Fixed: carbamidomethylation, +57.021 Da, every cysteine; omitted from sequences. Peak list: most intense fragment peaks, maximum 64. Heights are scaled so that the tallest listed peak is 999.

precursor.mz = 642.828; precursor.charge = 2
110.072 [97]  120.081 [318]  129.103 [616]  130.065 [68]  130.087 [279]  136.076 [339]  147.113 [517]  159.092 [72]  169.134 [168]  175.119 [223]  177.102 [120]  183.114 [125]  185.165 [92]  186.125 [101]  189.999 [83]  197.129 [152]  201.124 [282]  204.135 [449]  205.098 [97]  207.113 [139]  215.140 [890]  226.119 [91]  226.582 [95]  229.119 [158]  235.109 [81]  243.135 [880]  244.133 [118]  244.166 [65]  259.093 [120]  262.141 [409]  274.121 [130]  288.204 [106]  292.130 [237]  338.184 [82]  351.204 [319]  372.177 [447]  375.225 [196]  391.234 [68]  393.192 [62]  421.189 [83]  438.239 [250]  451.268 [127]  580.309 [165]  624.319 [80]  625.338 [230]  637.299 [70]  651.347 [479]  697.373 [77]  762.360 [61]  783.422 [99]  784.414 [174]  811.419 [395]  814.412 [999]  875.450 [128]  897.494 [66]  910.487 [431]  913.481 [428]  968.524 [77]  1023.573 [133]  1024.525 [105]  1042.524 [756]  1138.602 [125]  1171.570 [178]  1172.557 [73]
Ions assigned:
814.412: y_6
215.140: a_2
243.135: b_2
1042.524: y_8
651.347: y_5
372.177: b_3
913.481: y_7
136.076: imm. Y
201.124: int. EV-CO
175.119: y_1
1171.570: y_9
580.309: y_4
229.119: int. EV
207.113: int. YA-CO
451.268: y_3
259.093: int. EE
338.184: y_2
235.109: int. YA
Top candidate: LEEVYAEIYR 99%
Modifications: none
Theoretical neutral mass: 1283.6398 Da
Precursor neutral mass: 1283.641 Da
Residues the ladder does not order: none
Probably co-isolated: MGLSDKDIVALSGGHTLGR, charge 3, m/z 643.01; its peaks: y_7 697.373, y_8 784.414, y_9 897.494, y_10 968.524

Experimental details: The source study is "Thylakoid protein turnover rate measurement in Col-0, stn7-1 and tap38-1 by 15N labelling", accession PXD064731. Species of origin: Arabidopsis thaliana. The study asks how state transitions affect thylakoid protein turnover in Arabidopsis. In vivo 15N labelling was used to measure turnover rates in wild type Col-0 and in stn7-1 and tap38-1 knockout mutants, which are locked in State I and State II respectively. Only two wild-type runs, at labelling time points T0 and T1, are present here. The proteins were cleaved with trypsin. Spectra from Orbitrap Exploris 240, fragmentation method HCD.